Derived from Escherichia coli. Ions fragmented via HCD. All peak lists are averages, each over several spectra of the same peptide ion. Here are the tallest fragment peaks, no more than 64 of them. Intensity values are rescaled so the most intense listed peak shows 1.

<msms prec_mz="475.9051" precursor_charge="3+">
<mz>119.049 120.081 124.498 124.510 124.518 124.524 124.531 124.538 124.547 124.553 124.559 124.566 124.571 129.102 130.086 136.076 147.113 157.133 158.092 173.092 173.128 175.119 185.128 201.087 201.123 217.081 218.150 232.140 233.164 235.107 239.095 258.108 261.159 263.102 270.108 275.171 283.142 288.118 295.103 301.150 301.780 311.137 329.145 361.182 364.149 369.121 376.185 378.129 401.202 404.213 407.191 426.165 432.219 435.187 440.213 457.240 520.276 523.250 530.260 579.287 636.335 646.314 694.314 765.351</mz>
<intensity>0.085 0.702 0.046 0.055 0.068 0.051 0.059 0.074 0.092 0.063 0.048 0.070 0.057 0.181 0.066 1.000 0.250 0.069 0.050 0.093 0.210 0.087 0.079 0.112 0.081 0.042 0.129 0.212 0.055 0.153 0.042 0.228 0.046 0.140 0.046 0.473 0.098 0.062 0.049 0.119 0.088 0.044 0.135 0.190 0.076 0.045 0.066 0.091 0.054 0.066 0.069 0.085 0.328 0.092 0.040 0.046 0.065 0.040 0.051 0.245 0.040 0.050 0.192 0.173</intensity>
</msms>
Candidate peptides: {"IATDFIADFAEGR": "99%"}
Mods: none
Molecular formula: C64H96N16O21
Calculated monoisotopic mass: 1424.6936 Da
Matched intensity: 37%
Residues whose order the peaks leave open: I1-A2, T3-D4, F5-I6
Marked peaks: 175.119 is y1, 232.140 is y2, 361.182 is y3, 432.219 is y4, 579.287 is y5, 694.314 is y6, 765.351 is y7, 185.128 is b2, 401.202 is b4, 158.092 is y1-NH3, 530.260 is b5-H2O, 157.133 is a2, 258.108 is internal AEG, 270.108 is internal ATD-H2O, 288.118 is internal ATD, 364.149 is internal TDF, 376.185 is internal DFI, 435.187 is internal ATDF, 120.081 is imm F